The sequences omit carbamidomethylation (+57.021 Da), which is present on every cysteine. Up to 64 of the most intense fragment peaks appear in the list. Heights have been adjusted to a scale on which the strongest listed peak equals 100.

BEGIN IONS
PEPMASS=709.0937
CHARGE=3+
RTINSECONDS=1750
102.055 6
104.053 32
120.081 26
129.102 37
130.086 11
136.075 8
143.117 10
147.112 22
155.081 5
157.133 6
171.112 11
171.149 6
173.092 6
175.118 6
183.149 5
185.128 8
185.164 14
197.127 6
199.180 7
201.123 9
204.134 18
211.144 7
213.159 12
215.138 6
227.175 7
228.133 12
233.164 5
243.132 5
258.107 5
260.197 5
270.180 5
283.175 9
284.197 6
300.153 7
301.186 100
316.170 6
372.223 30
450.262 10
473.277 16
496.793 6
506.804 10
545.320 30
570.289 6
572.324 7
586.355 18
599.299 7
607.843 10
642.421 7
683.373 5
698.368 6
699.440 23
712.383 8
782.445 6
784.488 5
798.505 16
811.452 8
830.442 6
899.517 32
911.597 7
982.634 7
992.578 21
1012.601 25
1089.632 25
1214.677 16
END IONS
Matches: {"KIITSVAADIMALVLLTAPGK": 0.99}
Theoretical neutral mass: 2124.2592 Da | Intensity explained: 71% | Backbone bonds with an ion: 13 of 20 | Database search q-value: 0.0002 | Residues whose order the peaks leave open: K1-V6, L16-T17
Fragment assignments: 147.112: y1 | 204.134: y2 | 301.186: y3 | 372.223: y4 | 586.355: y6 | 699.440: y7 | 798.505: y8 | 911.597: y9 | 982.634: y10 | 642.421: b6 | 784.488: b8 | 899.517: b9 | 450.262: b9^2 | 1012.601: b10 | 506.804: b10^2 | 572.324: b11^2 | 1214.677: b12 | 607.843: b12^2 | 129.102: y1-18 | 130.086: y1-17 | 283.175: y3-18 | 228.133: y5-18^2 | 143.117: VA-28 internal | 155.081: PG internal | 157.133: AL-28 internal | 171.112: VA internal | 173.092: TA internal | 185.128: AL internal | 185.164: LV-28 internal | 197.127: IT-18 internal | 199.180: II-28 internal | 213.159: LV internal | 215.138: IT internal | 227.175: II internal | 258.107: AAD internal | 284.197: ALV internal | 300.153: ADI internal | 316.170: IMA internal | 104.053: immonium M

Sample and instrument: Proteins were digested with trypsin. The instrument was Q Exactive HF, and the fragmentation method was HCD.